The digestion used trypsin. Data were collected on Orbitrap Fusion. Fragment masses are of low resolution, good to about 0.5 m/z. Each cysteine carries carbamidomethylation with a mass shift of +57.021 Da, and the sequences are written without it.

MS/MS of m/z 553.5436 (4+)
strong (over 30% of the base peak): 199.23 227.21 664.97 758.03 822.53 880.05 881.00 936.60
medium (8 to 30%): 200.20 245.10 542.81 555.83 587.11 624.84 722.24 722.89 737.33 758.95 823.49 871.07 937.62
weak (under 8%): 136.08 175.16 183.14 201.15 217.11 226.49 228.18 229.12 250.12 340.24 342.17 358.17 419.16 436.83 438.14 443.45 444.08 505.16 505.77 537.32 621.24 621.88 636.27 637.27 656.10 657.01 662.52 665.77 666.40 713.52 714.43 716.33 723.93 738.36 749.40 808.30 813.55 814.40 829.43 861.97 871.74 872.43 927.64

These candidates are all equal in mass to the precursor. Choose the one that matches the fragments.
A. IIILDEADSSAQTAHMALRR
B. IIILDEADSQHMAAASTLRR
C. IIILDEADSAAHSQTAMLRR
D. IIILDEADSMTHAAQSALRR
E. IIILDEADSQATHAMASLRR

D, namely IIILDEADSMTHAAQSALRR. b and y ions matched: 16 for A, 16 for B, 18 for C, 21 for D and 18 for E.

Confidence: 99%
Ion assignments: 175.16: y1, 199.23: a2, 227.21: b2, 340.24: b3, 555.83: y10^2, 587.11: y16^3, 624.84: y17^3, 664.97: y12^2, 722.24: y13^2, 758.03: y14^2, 822.53: y15^2, 871.07: y16-18^2, 872.43: y8, 880.05: y16^2, 936.60: y17^2